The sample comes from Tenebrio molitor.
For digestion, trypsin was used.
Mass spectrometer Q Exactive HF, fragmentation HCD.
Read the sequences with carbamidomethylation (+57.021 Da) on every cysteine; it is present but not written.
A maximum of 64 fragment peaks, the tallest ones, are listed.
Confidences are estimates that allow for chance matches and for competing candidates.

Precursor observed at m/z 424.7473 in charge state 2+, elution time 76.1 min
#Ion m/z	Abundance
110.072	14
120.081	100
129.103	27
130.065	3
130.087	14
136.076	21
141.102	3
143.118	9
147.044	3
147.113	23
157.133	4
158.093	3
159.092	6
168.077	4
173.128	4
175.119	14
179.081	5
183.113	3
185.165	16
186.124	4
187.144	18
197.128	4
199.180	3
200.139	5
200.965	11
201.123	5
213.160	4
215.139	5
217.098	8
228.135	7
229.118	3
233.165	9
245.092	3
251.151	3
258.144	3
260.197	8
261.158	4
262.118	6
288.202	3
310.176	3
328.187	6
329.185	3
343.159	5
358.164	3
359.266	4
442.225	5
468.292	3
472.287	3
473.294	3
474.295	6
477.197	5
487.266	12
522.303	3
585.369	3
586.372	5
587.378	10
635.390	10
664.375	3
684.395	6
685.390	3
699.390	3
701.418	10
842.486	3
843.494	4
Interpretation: FNLDVIK 99%
PTMs: none
Monoisotopic mass: 847.4804 Da
Share of listed intensity explained: 45%
Neutral mass: 847.480 Da
Annotated peaks:
mz,ion
120.081,Imm-F
129.103,y1-H2O
130.087,y1-NH3
147.113,y1
245.092,b2-NH3
260.197,y2
262.118,b2
328.187,int LDV
343.159,int NLD
359.266,y3
474.295,y4
587.378,y5
684.395,y6-NH3
701.418,y6